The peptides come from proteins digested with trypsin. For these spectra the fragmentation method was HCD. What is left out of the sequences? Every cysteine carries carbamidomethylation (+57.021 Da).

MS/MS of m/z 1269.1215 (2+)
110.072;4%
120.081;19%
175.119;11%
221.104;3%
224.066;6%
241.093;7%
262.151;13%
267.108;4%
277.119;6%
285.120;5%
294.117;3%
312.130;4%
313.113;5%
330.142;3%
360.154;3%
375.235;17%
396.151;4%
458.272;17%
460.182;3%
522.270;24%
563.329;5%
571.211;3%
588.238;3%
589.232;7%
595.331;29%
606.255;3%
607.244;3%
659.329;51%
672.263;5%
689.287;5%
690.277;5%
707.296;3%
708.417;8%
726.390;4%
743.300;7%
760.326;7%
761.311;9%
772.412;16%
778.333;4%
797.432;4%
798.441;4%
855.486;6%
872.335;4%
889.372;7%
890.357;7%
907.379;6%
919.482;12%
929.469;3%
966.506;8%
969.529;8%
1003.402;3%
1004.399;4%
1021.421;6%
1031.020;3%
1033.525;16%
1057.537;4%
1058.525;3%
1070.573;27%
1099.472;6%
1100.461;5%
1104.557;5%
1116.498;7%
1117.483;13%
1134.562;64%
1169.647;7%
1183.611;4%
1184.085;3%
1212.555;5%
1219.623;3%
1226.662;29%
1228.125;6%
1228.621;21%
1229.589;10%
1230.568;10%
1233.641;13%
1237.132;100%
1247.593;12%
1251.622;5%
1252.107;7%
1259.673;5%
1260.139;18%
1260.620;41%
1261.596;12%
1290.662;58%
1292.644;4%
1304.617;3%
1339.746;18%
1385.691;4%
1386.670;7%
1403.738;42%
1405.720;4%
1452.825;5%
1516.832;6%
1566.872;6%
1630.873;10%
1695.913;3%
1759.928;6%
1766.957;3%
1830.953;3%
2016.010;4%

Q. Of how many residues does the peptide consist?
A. 23 residues long.

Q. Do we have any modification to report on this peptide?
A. Yes, it is modified: oxidation on M20.

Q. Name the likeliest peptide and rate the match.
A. GNSAFETAENILGVTNFIHM(+15.99)LSR [secure]

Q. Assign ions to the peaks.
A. immonium H at 110.072 | immonium F at 120.081 | y1 at 175.119 | b3-H2O at 241.093 | y2 at 262.151 | internal FE at 277.119 | b4-H2O at 312.130 | b4-NH3 at 313.113 | b4 at 330.142 | y3 at 375.235 | y4-CH4SO at 458.272 | b5-NH3 at 460.182 | y4 at 522.270 | b6-H2O at 588.238 | y5-CH4SO at 595.331 | b6 at 606.255 | y5 at 659.329 | b7-H2O at 689.287 | b7-NH3 at 690.277 | b7 at 707.296 | y6-CH4SO at 708.417 | b8-H2O at 760.326 | b8-NH3 at 761.311 | y6 at 772.412 | b8 at 778.333 | y7-CH4SO at 855.486 | b9-H2O at 889.372 | b9-NH3 at 890.357 | b9 at 907.379 | y7 at 919.482 | y17++ at 966.506 | y8-CH4SO at 969.529 | b10-H2O at 1003.402 | b10-NH3 at 1004.399 | b10 at 1021.421 | y18++ at 1031.020 | y8 at 1033.525 | y9-CH4SO at 1070.573 | y19++ at 1104.557 | b11-H2O at 1116.498 | b11-NH3 at 1117.483 | y9 at 1134.562 | y10-CH4SO at 1169.647 | y11-CH4SO at 1226.662 | b12-H2O at 1229.589 | b12-NH3 at 1230.568 | y10 at 1233.641 | prec-CH4SO++ at 1237.132 | b12 at 1247.593 | prec-NH3++ at 1260.620 | y11 at 1290.662 | b13 at 1304.617 | y12-CH4SO at 1339.746 | y12 at 1403.738 | y13-CH4SO at 1452.825 | y13 at 1516.832 | y14-CH4SO at 1566.872 | y14 at 1630.873 | y15-CH4SO at 1695.913 | y15 at 1759.928 | y16-CH4SO at 1766.957 | y16 at 1830.953